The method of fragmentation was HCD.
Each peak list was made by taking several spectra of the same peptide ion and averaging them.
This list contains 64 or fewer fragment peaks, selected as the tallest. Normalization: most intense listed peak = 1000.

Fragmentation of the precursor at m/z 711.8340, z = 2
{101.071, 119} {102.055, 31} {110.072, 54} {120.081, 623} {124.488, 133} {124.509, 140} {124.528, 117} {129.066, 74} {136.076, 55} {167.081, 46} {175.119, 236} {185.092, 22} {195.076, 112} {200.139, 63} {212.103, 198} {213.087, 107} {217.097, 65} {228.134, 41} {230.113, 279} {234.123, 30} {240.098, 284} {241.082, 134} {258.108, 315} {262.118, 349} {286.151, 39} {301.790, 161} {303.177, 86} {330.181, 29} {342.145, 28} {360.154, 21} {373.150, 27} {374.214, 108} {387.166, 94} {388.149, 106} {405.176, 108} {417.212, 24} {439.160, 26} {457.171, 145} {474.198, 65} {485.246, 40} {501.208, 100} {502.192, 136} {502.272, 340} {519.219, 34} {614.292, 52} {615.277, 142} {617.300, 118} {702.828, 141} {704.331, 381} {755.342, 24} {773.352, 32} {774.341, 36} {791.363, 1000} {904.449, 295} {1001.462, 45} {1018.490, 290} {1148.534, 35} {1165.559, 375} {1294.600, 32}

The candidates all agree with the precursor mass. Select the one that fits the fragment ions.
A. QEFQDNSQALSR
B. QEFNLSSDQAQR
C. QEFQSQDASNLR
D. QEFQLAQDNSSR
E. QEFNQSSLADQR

Result: B, QEFNLSSDQAQR. Matching b and y ions: 6 for A, 14 for B, 6 for C, 6 for D and 9 for E.

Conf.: 99%
Annotated peaks: 175.119 -> y1+ | 303.177 -> y2+ | 374.214 -> y3+ | 502.272 -> y4+ | 617.300 -> y5+ | 704.331 -> y6+ | 791.363 -> y7+ | 904.449 -> y8+ | 1018.490 -> y9+ | 1165.559 -> y10+ | 1294.600 -> y11+ | 258.108 -> b2+ | 405.176 -> b3+ | 519.219 -> b4+ | 286.151 -> y2-NH3+ | 485.246 -> y4-NH3+ | 773.352 -> y7-H2O+ | 774.341 -> y7-NH3+ | 1001.462 -> y9-NH3+ | 1148.534 -> y10-NH3+ | 240.098 -> b2-H2O+ | 241.082 -> b2-NH3+ | 387.166 -> b3-H2O+ | 388.149 -> b3-NH3+ | 501.208 -> b4-H2O+ | 502.192 -> b4-NH3+ | 614.292 -> b5-H2O+ | 615.277 -> b5-NH3+ | 101.071 -> a1+ | 230.113 -> a2+ | 702.828 -> p-H2O++ | 200.139 -> NL-CO internal | 228.134 -> NL internal | 234.123 -> FN-CO internal | 262.118 -> FN internal | 102.055 -> immonium E | 120.081 -> immonium F